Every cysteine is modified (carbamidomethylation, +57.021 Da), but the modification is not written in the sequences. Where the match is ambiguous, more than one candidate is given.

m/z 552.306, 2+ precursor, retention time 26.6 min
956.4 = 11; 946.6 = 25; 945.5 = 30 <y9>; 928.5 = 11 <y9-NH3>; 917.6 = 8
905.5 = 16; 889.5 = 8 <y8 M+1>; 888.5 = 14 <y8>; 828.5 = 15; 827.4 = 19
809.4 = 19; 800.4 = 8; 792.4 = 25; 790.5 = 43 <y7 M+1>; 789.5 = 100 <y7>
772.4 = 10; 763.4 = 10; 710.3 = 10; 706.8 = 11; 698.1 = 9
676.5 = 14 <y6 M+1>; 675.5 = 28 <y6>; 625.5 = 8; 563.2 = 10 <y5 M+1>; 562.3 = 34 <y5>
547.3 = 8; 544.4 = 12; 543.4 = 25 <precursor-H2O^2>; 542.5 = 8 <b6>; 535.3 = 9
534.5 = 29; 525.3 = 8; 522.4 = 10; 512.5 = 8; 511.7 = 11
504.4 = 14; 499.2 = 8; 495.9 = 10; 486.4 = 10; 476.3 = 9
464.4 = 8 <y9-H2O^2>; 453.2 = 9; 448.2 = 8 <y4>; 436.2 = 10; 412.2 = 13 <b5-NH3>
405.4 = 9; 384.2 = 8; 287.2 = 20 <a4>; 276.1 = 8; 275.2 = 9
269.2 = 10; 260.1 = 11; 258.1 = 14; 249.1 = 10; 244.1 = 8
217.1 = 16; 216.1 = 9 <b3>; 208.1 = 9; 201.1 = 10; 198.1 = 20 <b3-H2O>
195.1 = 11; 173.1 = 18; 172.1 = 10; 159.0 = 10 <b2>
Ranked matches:
- ASGVNINTTVK (99%)
Mods: none; Intensity explained: 44%; Bond coverage: 6 of 10

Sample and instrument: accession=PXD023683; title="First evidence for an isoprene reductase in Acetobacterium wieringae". Pooled cell aggregates bead-beaten, 30 kDa filter washed, FASP with DTT/iodoacetamide and trypsin; nanoLC C18 30 min gradient, Orbitrap Fusion Lumos positive ESI data-dependent acquisition, label-free. Digest: trypsin. Acquisition details: instrument Orbitrap Fusion Lumos, fragmentation HCD. Fragments were measured at unit resolution, so match them within 0.5 m/z.